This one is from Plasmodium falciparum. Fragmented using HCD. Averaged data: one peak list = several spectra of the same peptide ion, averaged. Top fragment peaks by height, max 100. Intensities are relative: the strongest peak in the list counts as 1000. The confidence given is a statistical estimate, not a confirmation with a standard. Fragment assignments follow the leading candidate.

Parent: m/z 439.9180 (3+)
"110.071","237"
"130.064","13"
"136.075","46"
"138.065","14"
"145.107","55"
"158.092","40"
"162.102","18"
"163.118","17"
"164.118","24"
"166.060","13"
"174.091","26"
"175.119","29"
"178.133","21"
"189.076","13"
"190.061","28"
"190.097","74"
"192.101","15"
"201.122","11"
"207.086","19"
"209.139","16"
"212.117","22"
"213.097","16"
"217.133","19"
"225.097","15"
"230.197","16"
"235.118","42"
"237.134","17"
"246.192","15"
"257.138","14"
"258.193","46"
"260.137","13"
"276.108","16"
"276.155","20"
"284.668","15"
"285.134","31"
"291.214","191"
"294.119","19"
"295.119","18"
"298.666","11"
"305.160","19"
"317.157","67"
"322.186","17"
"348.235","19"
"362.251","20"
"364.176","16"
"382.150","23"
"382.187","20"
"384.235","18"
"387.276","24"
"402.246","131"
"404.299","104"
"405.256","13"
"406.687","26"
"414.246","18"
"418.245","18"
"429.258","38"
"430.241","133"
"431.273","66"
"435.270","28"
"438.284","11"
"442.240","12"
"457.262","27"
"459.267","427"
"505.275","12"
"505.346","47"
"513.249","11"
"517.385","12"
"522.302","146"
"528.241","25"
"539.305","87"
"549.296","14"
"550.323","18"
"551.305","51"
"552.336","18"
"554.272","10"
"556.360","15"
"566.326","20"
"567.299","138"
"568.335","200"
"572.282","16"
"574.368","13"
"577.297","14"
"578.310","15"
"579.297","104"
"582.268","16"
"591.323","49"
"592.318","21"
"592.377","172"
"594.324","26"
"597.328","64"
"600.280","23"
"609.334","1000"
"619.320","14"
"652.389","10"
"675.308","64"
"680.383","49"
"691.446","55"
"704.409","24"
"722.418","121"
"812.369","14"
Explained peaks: 175.12 (y1 +R), 322.19 (y2 +F), 435.27 (y3 +L), 522.30 (y4 +S), 609.33 (y5 +S), 722.42 (y6 +I), 430.24 (y7 2+ +H), 258.19 (b1 +[iTRAQ4plex]-L), 459.27 (b3 +SN), 298.67 (b4 2+ +H), 442.24 (b7 2+ +ISS), 158.09 (y1-NH3), 418.25 (y3-NH3), 505.28 (y4-NH3), 591.32 (y5-H2O), 704.41 (y6-H2O), 578.31 (b4-H2O), 579.30 (b4-NH3), 230.20 (a1), 431.27 (a3), 201.12 (int IS), 110.07 (immonium H), 145.11 (whole tag), 592.32 (y5-H2O isotope)
Ranking:
1) [iTRAQ4plex]-LSNHISSLFR	almost certain
PTMs: an iTRAQ 4-plex tag on the N-terminus
Elemental formula: C56[13C]3H96N17[15N]O16
Explained intensity: 50%
Backbone bonds with an ion: 8 of 9
Residues the ladder does not order: S2-N3